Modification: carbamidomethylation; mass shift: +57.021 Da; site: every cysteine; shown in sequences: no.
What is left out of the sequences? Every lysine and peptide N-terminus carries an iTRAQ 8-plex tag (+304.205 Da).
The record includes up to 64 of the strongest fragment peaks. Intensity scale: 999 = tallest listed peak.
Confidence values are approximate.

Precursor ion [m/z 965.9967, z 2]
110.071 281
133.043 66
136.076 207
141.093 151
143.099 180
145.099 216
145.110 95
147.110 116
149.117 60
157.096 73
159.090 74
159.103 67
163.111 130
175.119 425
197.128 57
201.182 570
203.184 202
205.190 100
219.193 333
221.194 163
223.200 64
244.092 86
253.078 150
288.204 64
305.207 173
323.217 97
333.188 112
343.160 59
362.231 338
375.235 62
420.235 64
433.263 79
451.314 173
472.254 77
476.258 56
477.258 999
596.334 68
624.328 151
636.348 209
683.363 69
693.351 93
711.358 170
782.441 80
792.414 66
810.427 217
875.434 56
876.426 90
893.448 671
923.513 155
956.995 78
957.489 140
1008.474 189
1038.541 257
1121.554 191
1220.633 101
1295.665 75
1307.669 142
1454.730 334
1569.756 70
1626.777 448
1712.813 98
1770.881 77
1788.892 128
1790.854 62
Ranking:
#1 GDFSVIDQEFNSIR	0.99
Modified residues: only the fixed ones | Calculated mass: 1929.9739 Da | Error: +2.6 ppm | Intensity explained: 56% | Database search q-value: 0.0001 | Species: Penaeus vannamei
Ion assignments:
y1: 175.119
internal-DQ: 244.092
y2: 288.204
b1: 362.231
y3: 375.235
y4-NH3: 472.254
b2: 477.258
a3: 596.334
b3: 624.328
y5: 636.348
a4: 683.363
b4-H2O: 693.351
b4: 711.358
b5-H2O: 792.414
b5: 810.427
y7-H2O: 875.434
y7-NH3: 876.426
y7: 893.448
b6: 923.513
prec-H2O 2+: 956.995
prec-NH3 2+: 957.489
y8: 1008.474
b7: 1038.541
y9: 1121.554
y10: 1220.633
y11: 1307.669
y12: 1454.730
y13: 1569.756
b12-NH3: 1626.777

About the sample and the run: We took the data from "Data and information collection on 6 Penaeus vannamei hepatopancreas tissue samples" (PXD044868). Species of origin: Penaeus vannamei. Recorded for this sample: material: hepatopancreas; treatment: white spot syndrome virus infection; time: 12 h post infection. Enzyme: trypsin. Acquired on Q Exactive HF.